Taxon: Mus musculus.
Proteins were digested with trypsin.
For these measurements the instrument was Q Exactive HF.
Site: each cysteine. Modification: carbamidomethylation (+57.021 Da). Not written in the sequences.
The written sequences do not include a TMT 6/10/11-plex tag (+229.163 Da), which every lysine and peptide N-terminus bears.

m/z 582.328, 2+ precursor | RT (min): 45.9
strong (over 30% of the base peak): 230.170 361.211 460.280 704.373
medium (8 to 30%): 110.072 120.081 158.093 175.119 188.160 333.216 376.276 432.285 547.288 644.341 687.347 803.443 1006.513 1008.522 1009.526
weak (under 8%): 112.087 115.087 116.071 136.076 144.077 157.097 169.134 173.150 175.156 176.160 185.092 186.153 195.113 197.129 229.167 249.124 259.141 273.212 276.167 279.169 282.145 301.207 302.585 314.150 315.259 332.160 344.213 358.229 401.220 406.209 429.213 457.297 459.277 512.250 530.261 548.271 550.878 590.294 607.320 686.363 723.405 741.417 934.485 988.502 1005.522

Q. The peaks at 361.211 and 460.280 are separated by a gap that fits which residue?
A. For a gap of 99.069, the match is valine (V), with residue mass 99.068.

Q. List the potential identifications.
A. MVPPSFTR
Estimated confidence: 0.99
Lower-ranked matches: none found

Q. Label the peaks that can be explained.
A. [(112.087, "R-NH3 immonium"), (120.081, "F immonium"), (157.097, "internal PS-CO"), (158.093, "y1-NH3"), (169.134, "internal VP-CO"), (175.119, "y1"), (185.092, "internal PS"), (195.113, "internal PP"), (197.129, "internal VP"), (230.170, "intact tag"), (249.124, "internal FT"), (259.141, "y2-NH3"), (276.167, "y2"), (282.145, "internal PPS"), (314.150, "internal PSF-H2O"), (332.160, "internal PSF"), (333.216, "a1"), (361.211, "b1"), (406.209, "y3-NH3"), (429.213, "internal PPSF"), (432.285, "a2"), (460.280, "b2"), (530.261, "internal PPSFT"), (590.294, "y5-NH3"), (607.320, "y5"), (686.363, "y6-H2O"), (687.347, "y6-NH3"), (704.373, "y6"), (723.405, "b5-H2O"), (741.417, "b5"), (803.443, "y7")]

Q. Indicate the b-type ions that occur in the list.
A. b1, b2 and b5.

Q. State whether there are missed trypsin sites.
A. Missed sites: 0.